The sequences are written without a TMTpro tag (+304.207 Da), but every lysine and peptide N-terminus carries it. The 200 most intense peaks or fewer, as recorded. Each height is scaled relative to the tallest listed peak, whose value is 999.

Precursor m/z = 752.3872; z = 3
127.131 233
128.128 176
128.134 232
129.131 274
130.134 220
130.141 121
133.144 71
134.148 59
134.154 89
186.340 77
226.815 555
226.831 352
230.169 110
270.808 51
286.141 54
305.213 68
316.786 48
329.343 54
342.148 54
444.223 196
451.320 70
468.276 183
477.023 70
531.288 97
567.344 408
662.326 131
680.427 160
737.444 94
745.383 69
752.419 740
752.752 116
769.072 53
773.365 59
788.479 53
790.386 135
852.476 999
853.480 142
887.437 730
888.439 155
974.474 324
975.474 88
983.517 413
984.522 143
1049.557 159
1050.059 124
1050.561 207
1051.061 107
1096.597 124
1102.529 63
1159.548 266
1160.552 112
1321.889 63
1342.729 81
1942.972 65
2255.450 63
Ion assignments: 852.476 b5+, 887.437 y7+, 983.517 b6+, 567.344 b2+, 974.474 y8+, 129.131 tag reporter, 1159.548 y10+, 127.131 tag reporter, 128.134 tag reporter, 130.134 tag reporter, 444.223 y7++, 468.276 b1+, 128.128 tag reporter, 680.427 b3+, 888.439 y7+ isotope, 984.522 b6+ isotope, 853.480 b5+ isotope, 790.386 y6+, 662.326 y5+, 1096.597 b7+, 130.141 tag reporter, 1160.552 y10+ isotope, 531.288 y4+, 737.444 b4+, 134.154 tag reporter, 975.474 y8+ isotope, 133.144 tag reporter, 305.213 intact tag, 1102.529 y9+, 134.148 tag reporter, 773.365 y6-NH3+, 286.141 internal LGD
Sequence: YVLGDMLGQSPQMEQVR [secure, 99%]
PTMs: only the fixed ones | Molecular formula: C91[13C]7H160N24[15N]2O30S2 | Precursor mass error: -0.6 ppm | Intensity explained: 66% | Bonds covered: 13 of 16 | Neutral mass: 2254.140 Da | Order not shown by the fragments: E14-R17

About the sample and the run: Protein cleavage by trypsin. Instrument = Orbitrap Fusion Lumos.